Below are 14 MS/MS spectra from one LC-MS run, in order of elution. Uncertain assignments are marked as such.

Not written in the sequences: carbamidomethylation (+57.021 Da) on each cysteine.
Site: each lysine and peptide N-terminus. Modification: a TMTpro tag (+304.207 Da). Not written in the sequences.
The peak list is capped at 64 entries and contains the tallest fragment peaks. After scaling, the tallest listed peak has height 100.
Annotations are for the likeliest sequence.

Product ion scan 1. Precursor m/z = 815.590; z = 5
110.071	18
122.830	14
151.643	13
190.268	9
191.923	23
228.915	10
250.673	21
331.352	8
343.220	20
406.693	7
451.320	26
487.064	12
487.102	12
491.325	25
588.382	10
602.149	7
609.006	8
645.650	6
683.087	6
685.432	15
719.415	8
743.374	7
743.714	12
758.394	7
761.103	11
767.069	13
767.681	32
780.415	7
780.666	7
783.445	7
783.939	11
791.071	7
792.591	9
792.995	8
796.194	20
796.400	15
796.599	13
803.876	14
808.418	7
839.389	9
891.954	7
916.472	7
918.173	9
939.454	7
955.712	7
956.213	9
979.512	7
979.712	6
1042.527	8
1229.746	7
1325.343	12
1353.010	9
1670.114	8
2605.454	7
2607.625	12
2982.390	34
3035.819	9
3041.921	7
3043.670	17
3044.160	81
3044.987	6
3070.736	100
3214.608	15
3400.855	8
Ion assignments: 110.07 = imm. H, 343.22 = y3^2, 451.32 = y1, 588.38 = y2, 685.43 = y3, 719.42 = b8^2, 783.45 = b9^2, 803.88 = y13^2, 839.39 = y14^2
Plausible peptides:
1) LKTENAGDQHGGGGGGGS(ph)GAAGGGGGENYDDPHK, tentative

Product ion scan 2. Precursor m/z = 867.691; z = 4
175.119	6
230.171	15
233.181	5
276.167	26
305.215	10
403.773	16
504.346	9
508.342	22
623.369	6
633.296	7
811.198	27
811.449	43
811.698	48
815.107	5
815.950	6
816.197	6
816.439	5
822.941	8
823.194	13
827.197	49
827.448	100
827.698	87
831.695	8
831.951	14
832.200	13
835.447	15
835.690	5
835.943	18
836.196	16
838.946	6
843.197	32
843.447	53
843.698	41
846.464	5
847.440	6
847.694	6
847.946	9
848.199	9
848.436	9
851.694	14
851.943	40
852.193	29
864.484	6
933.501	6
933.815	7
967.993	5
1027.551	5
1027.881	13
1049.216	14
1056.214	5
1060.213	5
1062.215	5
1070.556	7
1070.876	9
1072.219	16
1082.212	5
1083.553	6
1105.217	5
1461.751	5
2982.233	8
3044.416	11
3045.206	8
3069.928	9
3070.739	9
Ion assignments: 305.22 = cleaved tag, 508.34 = y2, 623.37 = y3, 835.45 = y5-CH4SO, 843.20 = parent-H3PO4^4, 843.45 = parent-H3PO4^4+i, 843.70 = parent-H3PO4^4+2i, 846.46 = b5-H2O, 848.44 = b13-H3PO4^2, 851.69 = parent-CH4SO^4, 851.94 = parent-CH4SO^4+i, 852.19 = parent-CH4SO^4+2i, 864.48 = b5, 1083.55 = y13^2
Plausible peptides:
1) GM(ox)IIEHEGDRPAS(ph)KTEIEM(ox)DGK, tentative
2) GM(ox)IIEHEGDRPASKT(ph)EIEM(ox)DGK, doubtful
The doubt is over which residue is modified.

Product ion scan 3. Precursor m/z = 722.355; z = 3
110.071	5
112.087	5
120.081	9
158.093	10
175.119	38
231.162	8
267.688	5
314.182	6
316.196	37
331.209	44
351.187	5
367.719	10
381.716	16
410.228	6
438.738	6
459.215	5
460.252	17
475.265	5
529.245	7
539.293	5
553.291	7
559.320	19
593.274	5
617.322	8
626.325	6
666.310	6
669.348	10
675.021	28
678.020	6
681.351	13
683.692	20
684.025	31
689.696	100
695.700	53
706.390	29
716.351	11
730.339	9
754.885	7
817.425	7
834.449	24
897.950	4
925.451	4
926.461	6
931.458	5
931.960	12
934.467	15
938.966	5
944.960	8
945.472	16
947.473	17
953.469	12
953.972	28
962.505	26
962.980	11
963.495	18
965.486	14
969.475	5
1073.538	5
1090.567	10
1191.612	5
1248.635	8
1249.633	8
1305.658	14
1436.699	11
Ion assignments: 112.09 = imm. R-NH3, 120.08 = imm. F, 158.09 = y1-NH3, 175.12 = y1, 231.16 = b1^2, 314.18 = y3-NH3, 316.20 = b3-H3PO4^2, 331.21 = y3, 381.72 = b4-H3PO4^2, 410.23 = b5-H3PO4^2, 438.74 = b6-H3PO4^2, 459.22 = b5^2, 460.25 = y4, 529.25 = b7-H2O^2, 553.29 = b8-H3PO4^2, 559.32 = y5, 593.27 = b8-H2O^2, 617.32 = b9-H3PO4^2, 666.31 = b9^2, 681.35 = b10-H3PO4^2, 689.70 = parent-H3PO4^3, 706.39 = y6, 716.35 = parent-H2O^3, 730.34 = b10^2, 754.89 = b11-H3PO4^2, 817.43 = y7-NH3, 834.45 = y7, 945.47 = y8-NH3, 962.51 = y8, 1073.54 = y9-NH3, 1090.57 = y9, 1191.61 = y10, 1248.64 = y11, 1249.63 = y11+i, 1305.66 = y12, 1436.70 = y13
Plausible peptides:
1) RTS(ph)MGGTQQQFVEGVR, fairly confident
2) RT(ph)SMGGTQQQFVEGVR, doubtful
The doubt is over which residue is modified.
Modifications: phosphorylation on S3 | Bonds covered: 13 of 15 | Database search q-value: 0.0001

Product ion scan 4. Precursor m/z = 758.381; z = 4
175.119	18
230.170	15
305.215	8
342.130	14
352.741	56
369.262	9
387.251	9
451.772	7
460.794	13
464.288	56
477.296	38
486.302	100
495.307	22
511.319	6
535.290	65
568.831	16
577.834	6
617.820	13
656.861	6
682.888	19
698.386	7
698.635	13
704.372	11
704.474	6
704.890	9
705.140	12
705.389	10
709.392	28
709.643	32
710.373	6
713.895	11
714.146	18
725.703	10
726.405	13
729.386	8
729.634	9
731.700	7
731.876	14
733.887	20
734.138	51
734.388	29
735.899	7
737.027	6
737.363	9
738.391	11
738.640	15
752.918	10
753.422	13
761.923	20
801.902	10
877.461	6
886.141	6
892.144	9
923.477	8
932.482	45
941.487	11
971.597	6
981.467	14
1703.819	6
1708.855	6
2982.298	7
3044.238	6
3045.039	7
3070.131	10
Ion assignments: 175.12 = y1, 305.22 = cleaved tag, 342.13 = internal PED, 352.74 = y3^2, 369.26 = b1^2, 387.25 = y4-H3PO4^2, 460.79 = b3-H3PO4^2, 486.30 = y6-H3PO4^2, 511.32 = b4-H3PO4^2, 535.29 = y6^2, 568.83 = b5-H3PO4^2, 617.82 = b5^2, 656.86 = y9-H3PO4^2, 682.89 = b7-H3PO4^2, 704.47 = y3, 726.41 = b8-H3PO4^2, 731.88 = b7^2, 733.89 = parent-H3PO4^4, 734.14 = parent-H3PO4^4+i, 734.39 = parent-H3PO4^4+2i, 735.90 = y11-H3PO4^2, 761.92 = b9-H3PO4^2, 801.90 = b9-H2O^2, 932.48 = b12-H3PO4^2, 971.60 = y6-H3PO4, 981.47 = b12^2
Plausible peptides:
1) KNS(ph)TDLDSAPEDPTS(ph)PKR, fairly confident
Modifications: phosphorylation on S3 and phosphorylation on S15 | Bonds covered: 6 of 17

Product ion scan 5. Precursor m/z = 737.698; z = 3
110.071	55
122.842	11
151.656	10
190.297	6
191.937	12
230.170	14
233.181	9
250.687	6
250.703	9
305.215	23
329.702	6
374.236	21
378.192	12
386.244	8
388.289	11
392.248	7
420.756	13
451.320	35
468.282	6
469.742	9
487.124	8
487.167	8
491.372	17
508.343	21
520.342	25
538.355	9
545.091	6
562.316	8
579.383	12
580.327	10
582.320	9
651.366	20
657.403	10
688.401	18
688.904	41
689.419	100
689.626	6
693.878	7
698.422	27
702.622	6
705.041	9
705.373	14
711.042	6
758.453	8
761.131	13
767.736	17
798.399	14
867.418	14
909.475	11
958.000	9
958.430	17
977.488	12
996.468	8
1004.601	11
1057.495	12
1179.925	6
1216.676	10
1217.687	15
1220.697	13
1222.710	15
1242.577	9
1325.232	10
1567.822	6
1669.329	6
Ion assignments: 110.07 = imm. H, 305.22 = cleaved tag, 378.19 = y3^2, 451.32 = y1, 468.28 = b1, 520.34 = y2-H3PO4, 582.32 = b2, 657.40 = y3-H3PO4, 705.04 = parent-H3PO4^3, 705.37 = parent-H3PO4^3+i, 758.45 = y4-H3PO4, 798.40 = b4, 958.43 = b5, 1057.50 = b6, 1242.58 = b8
Plausible peptides:
1) YNTDCVQGLTHS(ph)K, fairly confident
Modifications: phosphorylation on S12 | Bonds covered: 8 of 12 | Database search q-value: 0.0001

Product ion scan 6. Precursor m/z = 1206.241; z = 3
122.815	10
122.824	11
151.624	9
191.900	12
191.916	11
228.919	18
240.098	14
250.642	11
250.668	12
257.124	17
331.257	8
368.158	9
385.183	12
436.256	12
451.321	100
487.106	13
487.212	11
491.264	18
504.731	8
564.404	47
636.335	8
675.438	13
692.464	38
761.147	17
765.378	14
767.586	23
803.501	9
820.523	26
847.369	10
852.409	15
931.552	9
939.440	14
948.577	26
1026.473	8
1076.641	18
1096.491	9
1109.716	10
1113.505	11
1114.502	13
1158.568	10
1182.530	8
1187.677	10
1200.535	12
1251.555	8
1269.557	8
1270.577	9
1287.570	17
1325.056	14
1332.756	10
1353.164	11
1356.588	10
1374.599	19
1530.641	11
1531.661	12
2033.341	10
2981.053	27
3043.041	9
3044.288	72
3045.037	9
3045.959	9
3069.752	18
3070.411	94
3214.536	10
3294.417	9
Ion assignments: 257.12 = internal QQ, 385.18 = internal QQQ, 436.26 = b1, 451.32 = y1, 564.40 = y2, 636.34 = b3, 675.44 = y3-NH3, 692.46 = y3, 765.38 = b4, 803.50 = y4-NH3, 820.52 = y4, 852.41 = b5, 931.55 = y5-NH3, 939.44 = b6, 948.58 = y5, 1026.47 = b7, 1076.64 = y6, 1113.51 = b8, 1114.50 = b8+i, 1182.53 = b9-H2O, 1187.68 = y7-NH3, 1200.54 = b9, 1269.56 = b10-H2O, 1287.57 = b10, 1332.76 = y8, 1356.59 = b11-H2O, 1374.60 = b11
Plausible peptides:
1) MAEESSSSSSSSS(ph)PTAATSQQQQQQQLK, leaning
2) MAEESSSSSSSSSPTAATS(ph)QQQQQQQLK, doubtful
3) MAEESSSSSSSS(ph)SPTAATSQQQQQQQLK, doubtful
4) MAEESSSSSSSSSPTAAT(ph)SQQQQQQQLK, doubtful
The doubt is over which residue is modified.

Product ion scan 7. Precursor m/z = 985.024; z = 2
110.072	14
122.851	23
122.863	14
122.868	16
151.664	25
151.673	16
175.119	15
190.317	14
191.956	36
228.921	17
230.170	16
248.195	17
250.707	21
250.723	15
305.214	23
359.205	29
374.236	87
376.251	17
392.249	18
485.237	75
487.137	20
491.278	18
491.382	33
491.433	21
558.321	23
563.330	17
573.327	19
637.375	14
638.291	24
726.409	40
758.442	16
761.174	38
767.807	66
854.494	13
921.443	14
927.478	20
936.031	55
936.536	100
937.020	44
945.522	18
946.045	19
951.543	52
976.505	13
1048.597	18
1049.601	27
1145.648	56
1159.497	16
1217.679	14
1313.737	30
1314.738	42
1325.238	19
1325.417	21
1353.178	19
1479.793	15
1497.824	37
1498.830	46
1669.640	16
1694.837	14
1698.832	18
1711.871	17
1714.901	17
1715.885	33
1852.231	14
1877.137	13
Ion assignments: 175.12 = y1, 305.21 = cleaved tag, 558.32 = b3-H3PO4, 563.33 = y5, 573.33 = y11^2, 638.29 = b3-H2O, 726.41 = b5-H3PO4, 854.49 = y8, 921.44 = b6, 936.03 = parent-H3PO4^2, 936.54 = parent-H3PO4^2+i, 951.54 = y9, 976.51 = parent-NH3^2, 1048.60 = y10, 1145.65 = y11, 1313.74 = y13, 1314.74 = y13+i, 1497.82 = y15, 1498.83 = y15+i
Plausible peptides:
1) S(ph)PSPAPPPPPPPPPPR, fairly confident
Modifications: phosphorylation on S1 | Bonds covered: 8 of 15 | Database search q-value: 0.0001

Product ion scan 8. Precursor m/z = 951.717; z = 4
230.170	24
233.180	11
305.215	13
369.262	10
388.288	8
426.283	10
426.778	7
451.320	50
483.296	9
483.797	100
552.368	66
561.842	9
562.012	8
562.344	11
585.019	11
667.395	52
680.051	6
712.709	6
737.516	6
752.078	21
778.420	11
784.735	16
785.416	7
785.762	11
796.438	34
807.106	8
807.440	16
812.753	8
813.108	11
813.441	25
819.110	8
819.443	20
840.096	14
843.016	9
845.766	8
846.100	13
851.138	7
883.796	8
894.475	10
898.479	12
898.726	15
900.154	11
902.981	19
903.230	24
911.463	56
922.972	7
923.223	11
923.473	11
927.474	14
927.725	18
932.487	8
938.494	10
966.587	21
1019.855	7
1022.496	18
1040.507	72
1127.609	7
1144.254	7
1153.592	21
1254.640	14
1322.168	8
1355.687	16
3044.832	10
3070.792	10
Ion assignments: 305.22 = cleaved tag, 369.26 = b1^2, 426.28 = b2^2, 451.32 = y1, 483.80 = b3^2, 552.37 = y2, 561.84 = b5^2, 562.01 = b7^3, 562.34 = b7^3+i, 667.40 = y3, 737.52 = b1, 778.42 = y4-H2O, 796.44 = y4, 911.46 = y5, 966.59 = b3, 1022.50 = y6-H2O, 1040.51 = y6, 1153.59 = y7, 1254.64 = y8, 1355.69 = y9
Plausible peptides:
1) KNDGVKES(ph)S(ph)ESTNTTIEDEDTK, doubtful
2) KNDGVKESS(ph)ES(ph)TNTTIEDEDTK, doubtful
3) KNDGVKES(ph)SES(ph)TNTTIEDEDTK, doubtful
4) KNDGVKESSES(ph)T(ph)NTTIEDEDTK, doubtful
The doubt is over which residue is modified.

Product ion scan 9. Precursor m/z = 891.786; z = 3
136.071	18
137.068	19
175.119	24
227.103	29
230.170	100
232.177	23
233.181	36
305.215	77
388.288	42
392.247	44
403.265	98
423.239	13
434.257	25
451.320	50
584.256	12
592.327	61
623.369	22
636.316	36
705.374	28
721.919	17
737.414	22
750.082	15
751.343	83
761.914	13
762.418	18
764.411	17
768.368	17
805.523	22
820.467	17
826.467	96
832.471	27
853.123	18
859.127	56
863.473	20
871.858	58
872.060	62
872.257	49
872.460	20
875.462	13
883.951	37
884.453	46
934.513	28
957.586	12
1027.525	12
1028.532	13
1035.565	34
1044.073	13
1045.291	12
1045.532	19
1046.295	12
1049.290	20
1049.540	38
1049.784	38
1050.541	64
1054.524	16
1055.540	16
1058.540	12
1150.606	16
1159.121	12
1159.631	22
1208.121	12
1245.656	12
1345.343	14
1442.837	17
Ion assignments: 175.12 = y1, 305.22 = cleaved tag, 392.25 = b1, 403.27 = y4^2, 764.41 = b5, 805.52 = y4, 859.13 = parent-H3PO4^3, 863.47 = b6, 934.51 = b7, 1035.57 = b8
Plausible peptides:
1) SPTSSVATPSSTIS(ph)T(ph)PTKR, tentative
2) SPTSSVATPSS(ph)TIST(ph)PTKR, doubtful
3) SPTSSVATPS(ph)STIST(ph)PTKR, doubtful
4) SPTSSVATPSST(ph)IST(ph)PTKR, doubtful
The doubt is over which residue is modified.

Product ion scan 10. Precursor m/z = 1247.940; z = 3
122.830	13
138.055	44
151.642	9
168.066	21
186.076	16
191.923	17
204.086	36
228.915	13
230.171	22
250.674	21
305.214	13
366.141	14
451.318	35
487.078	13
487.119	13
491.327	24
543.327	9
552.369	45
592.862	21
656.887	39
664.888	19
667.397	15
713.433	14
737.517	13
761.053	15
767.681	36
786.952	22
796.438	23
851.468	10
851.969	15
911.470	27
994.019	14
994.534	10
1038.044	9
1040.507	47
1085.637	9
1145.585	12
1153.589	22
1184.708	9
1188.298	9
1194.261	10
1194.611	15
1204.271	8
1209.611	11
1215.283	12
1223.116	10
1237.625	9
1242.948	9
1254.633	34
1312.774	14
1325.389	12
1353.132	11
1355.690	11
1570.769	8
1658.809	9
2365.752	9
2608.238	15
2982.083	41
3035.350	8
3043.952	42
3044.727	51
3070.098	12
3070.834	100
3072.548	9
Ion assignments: 305.21 = cleaved tag, 451.32 = y1, 543.33 = b5^2, 552.37 = y2, 592.86 = b6^2, 656.89 = b7^2, 667.40 = y3, 713.43 = b8^2, 737.52 = b1, 786.95 = b9^2, 796.44 = y4, 851.47 = b10^2, 851.97 = b10^2+i, 911.47 = y5, 994.02 = b13-H3PO4^2, 1040.51 = y6, 1085.64 = b5, 1153.59 = y7, 1184.71 = b6, 1215.28 = parent-H3PO4^3, 1237.63 = y8-NH3, 1254.63 = y8, 1312.77 = b7, 1355.69 = y9, 1570.77 = y11
Plausible peptides:
1) KSSSSVQLM(ox)ESS(ph)ESTNTTIEDEDTK, tentative
2) KSSSSVQLM(ox)ES(ph)SESTNTTIEDEDTK, tentative
3) KSSSSVQLM(ox)ESSES(ph)TNTTIEDEDTK, doubtful
The doubt is over which residue is modified.

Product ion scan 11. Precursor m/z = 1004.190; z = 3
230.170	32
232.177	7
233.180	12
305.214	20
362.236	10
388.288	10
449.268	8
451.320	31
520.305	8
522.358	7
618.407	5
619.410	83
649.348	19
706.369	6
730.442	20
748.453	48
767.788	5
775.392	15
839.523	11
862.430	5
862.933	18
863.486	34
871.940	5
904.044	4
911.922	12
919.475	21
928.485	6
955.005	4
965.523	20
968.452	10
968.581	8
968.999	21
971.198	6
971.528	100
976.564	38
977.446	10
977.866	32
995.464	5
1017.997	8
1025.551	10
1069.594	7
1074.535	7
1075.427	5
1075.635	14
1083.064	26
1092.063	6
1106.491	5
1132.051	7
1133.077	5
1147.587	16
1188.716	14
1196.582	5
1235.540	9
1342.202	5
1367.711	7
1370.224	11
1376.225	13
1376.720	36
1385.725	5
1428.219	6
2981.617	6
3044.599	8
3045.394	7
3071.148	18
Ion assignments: 305.21 = cleaved tag, 362.24 = b1, 449.27 = b2, 451.32 = y1, 520.31 = b3, 522.36 = y2, 619.41 = y3, 649.35 = b4, 706.37 = b5, 730.44 = y4-H2O, 748.45 = y4, 775.39 = b6-H3PO4, 839.52 = y10^2, 862.43 = b7-H3PO4, 862.93 = b12-H3PO4^2, 863.49 = y5, 904.04 = y11^2, 911.92 = b12^2, 919.48 = b13-H3PO4^2, 971.53 = parent-H3PO4^3, 976.56 = y6, 977.45 = b8-H3PO4, 1018.00 = b14^2, 1025.55 = b15-H3PO4^2, 1069.59 = y14^2, 1074.54 = b15^2, 1075.43 = b8, 1075.64 = y7, 1083.06 = b16-H3PO4^2, 1106.49 = b9-H3PO4, 1132.05 = b16^2, 1147.59 = b17-H3PO4^2, 1188.72 = y8, 1196.58 = b17^2, 1235.54 = b10-H3PO4
Plausible peptides:
1) GSAEGS(ph)SDEEGKLVIDEPAK, fairly confident
Modifications: phosphorylation on S6 | Bonds covered: 17 of 19 | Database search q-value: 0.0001

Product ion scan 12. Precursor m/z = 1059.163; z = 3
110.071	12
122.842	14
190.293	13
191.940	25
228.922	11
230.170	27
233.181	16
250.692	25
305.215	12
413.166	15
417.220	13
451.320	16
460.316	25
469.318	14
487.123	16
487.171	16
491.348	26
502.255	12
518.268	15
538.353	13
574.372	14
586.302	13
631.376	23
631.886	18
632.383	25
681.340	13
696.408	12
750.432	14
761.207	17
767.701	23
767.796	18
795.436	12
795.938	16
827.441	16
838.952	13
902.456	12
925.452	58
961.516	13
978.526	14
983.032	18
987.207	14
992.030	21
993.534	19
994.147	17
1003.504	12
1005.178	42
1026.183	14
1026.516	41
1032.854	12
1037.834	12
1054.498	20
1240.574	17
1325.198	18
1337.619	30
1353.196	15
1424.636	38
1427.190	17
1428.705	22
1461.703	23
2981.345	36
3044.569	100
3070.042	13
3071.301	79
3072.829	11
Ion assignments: 305.22 = cleaved tag, 413.17 = internal PGEE, 417.22 = y4, 460.32 = b3-H3PO4^2, 518.27 = y5, 574.37 = b5-H3PO4^2, 631.89 = b6-H3PO4^2, 632.38 = b6-H3PO4^2+i, 681.34 = y6, 696.41 = b7-H3PO4^2, 827.44 = b9-H3PO4^2, 925.45 = y8, 1026.52 = parent-H3PO4^3, 1037.83 = parent-CH4SO^3, 1054.50 = y9, 1240.57 = y11, 1337.62 = y12, 1424.64 = y13
Plausible peptides:
1) LKS(ph)VEDEM(ox)DSPGEEPFYTGQGR, confident
Modifications: phosphorylation on S3 and oxidation on M8 | Bonds covered: 8 of 21

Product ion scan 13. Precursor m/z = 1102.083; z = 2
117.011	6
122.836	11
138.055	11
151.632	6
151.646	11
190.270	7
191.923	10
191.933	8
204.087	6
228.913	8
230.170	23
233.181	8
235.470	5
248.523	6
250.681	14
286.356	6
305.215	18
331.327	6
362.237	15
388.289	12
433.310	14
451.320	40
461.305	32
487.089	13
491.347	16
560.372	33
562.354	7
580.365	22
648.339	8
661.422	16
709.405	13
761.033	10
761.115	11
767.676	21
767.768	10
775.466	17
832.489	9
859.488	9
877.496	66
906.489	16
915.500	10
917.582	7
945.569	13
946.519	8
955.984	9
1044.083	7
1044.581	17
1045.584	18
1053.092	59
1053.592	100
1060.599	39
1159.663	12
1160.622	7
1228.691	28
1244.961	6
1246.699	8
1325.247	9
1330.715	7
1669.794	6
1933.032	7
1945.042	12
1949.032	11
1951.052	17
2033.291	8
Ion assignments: 305.22 = cleaved tag, 362.24 = b1, 433.31 = a2, 451.32 = y1, 461.31 = b2, 560.37 = b3, 562.35 = y2-H2O, 580.37 = y2, 661.42 = b4, 709.41 = y3, 775.47 = b5, 832.49 = b6, 859.49 = y5-H2O, 877.50 = y5, 945.57 = b7, 946.52 = y6-H3PO4, 1045.58 = y7-H3PO4, 1053.09 = parent-H3PO4^2, 1053.59 = parent-H3PO4^2+i, 1060.60 = b8, 1159.66 = b9, 1160.62 = y8-H3PO4, 1228.69 = b10-H3PO4, 1330.72 = y10-H3PO4
Plausible peptides:
1) GVVTNGLDVS(ph)PAEEK, confident
Modifications: phosphorylation on S10 | Bonds covered: 13 of 14 | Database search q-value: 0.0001

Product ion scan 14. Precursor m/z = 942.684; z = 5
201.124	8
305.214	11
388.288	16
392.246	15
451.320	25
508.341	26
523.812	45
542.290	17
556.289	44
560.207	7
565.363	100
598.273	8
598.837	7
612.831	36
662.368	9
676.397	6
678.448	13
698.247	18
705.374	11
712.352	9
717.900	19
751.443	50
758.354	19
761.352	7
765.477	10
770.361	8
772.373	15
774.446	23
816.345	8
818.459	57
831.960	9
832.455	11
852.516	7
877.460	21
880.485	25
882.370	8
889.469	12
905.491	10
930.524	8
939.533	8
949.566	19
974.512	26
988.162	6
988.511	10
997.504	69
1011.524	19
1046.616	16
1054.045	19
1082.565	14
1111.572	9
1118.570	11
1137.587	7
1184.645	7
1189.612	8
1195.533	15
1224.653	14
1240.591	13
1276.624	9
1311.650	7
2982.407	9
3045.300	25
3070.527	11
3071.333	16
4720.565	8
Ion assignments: 201.12 = internal SL, 305.21 = cleaved tag, 451.32 = y1, 523.81 = y7^2, 556.29 = b7^2, 565.36 = y2, 612.83 = b8^2, 662.37 = b3, 678.45 = y3, 717.90 = b10^2, 765.48 = y4, 774.45 = b11^2, 831.96 = b12^2, 832.46 = b12^2+i, 852.52 = y5, 877.46 = b5, 889.47 = b13^2, 949.57 = y6, 974.51 = b6, 997.50 = b15^2, 1046.62 = y7, 1054.05 = b16^2, 1111.57 = b7, 1118.57 = b17^2, 1224.65 = b8, 1311.65 = b21^2
Plausible peptides:
1) IEDSQPHIPLIDDTDLEEDAALKQNSS(ph)PPSSLNK, leaning
2) IEDSQPHIPLIDDTDLEEDAALKQNS(ph)SPPSSLNK, doubtful
The doubt is over which residue is modified.

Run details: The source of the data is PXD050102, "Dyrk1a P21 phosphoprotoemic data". Sample origin: Mus musculus. Sample details: material: whole brain; time: postnatal day 21; extract: phosphopeptide immunoaffinity enrichment. Digestion protease: trypsin. MS2 spectra: HCD, acquired on Orbitrap Fusion.